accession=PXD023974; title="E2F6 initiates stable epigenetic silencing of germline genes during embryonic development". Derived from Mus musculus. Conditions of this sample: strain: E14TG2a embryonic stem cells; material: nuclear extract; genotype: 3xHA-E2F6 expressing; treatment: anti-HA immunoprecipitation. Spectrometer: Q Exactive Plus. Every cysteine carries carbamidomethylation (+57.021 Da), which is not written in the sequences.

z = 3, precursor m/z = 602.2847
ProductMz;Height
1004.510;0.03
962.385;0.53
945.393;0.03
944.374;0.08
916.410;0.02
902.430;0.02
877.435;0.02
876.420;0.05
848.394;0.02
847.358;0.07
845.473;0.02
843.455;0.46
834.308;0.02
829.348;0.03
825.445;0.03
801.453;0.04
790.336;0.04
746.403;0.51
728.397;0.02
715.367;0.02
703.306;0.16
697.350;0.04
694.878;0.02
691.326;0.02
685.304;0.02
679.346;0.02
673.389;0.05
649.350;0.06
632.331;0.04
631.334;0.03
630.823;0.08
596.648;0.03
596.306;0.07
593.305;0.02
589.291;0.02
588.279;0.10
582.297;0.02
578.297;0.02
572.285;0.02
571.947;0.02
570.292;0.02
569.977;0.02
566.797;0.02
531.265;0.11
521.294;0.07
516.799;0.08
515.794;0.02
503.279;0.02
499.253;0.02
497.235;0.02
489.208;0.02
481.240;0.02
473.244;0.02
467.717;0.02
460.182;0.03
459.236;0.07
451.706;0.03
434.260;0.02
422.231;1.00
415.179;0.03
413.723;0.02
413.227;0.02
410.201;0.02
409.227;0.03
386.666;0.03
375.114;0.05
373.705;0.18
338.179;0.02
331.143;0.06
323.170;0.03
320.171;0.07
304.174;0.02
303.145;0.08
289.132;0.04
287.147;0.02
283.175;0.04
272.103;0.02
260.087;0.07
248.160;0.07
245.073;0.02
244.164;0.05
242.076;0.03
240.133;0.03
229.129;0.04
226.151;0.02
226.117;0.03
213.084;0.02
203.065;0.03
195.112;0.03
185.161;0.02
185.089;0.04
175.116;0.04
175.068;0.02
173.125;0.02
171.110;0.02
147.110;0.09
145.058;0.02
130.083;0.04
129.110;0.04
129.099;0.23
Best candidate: KCGLEDSGDPPQSSVTK
Confidence in the match: very strong, 99%
Not ruled out: none
Chemical formula: C73H121N21O30S | Monoisotopic mass: 1803.8309 Da | Precursor mass error: +0.8 ppm | Protein match: Zinc finger CCCH domain-containing protein 11A (Zc3h11a, Q6NZF1) | Protein's organism: Mus musculus | Order not shown by the fragments: K1-C2, G3-L4, S14-V15, T16-K17
Peak assignments: y8^2 (422.23), b9 (962.39), y7 (746.40), y8 (843.46), y1-18 (129.10), y7^2 (373.71), b6 (703.31), b5 (588.28), b9-18 (944.37), y5 (521.29), b4 (459.24), internal-DSG (260.09), y2 (248.16), internal-PPQSSV (596.31), b8 (847.36), y6 (649.35), internal-CGL (331.14), internal-DSGD (375.11), b2 (289.13), b7 (790.34), internal-DP-28 (185.09), b9-18 iso1 (945.39), internal-PQ (226.12), b8-18^2 (415.18), y6-18 (631.33), internal-DS (203.07), b8-18 (829.35), y8-18 (825.45), internal-PPQ (323.17), internal-CGLE (460.18), internal-DSG-18 (242.08), internal-PP (195.11), b7-18^2 (386.67), internal-SS (175.07), internal-SG (145.06), b5 iso1 (589.29), y4 (434.26), y8-18^2 iso1 (413.72), internal-GL (171.11), y7-18 (728.40), b2-17 (272.10), y8-18^2 (413.23), internal-ED (245.07), internal-PPQS (410.20), y5-18 (503.28), y10-18^2 (499.25), internal-DP (213.08), internal-PPQSS (497.24)